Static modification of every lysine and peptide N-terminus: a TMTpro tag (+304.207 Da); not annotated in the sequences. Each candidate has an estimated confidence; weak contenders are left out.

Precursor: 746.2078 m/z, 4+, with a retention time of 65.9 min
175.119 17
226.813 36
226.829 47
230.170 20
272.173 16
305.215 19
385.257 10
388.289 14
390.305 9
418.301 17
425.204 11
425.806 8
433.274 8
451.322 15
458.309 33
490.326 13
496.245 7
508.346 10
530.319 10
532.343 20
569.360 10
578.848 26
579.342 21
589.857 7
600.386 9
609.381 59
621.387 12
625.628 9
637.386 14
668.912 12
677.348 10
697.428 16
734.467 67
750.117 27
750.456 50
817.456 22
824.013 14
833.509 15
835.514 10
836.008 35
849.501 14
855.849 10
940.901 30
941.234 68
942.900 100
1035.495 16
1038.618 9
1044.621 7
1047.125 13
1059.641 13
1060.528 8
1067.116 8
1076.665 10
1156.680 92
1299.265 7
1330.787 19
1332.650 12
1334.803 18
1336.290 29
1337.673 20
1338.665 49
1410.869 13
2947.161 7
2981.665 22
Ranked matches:
1. IKEASAQGKPPLDIHVLPR, 0.99
Theoretical neutral mass: 2980.8007 Da | Matched intensity: 39% | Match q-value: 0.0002 | Residues the ladder does not order: A4-S5, A6-Q7, P11-L12
Peak labels: 175.119 = y1; 272.173 = y2; 305.215 = intact tag; 385.257 = y3; 390.305 = a1; 418.301 = b1; 425.806 = b2^2+; 490.326 = b3^2+; 530.319 = y9^2+; 569.360 = b5^2+; 578.848 = y10^2+; 609.381 = b9^3+; 621.387 = y5; 668.912 = b7^2+; 697.428 = b8^2+; 734.467 = y6; 750.117 = b13^3+; 750.456 = b13^3+ M+1; 833.509 = b15^3+; 849.501 = y7; 1059.641 = y9; 1156.680 = y10; 1299.265 = b16^2+

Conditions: The digest was prepared with trypsin. Tandem mass spectra were obtained on Orbitrap Fusion Lumos.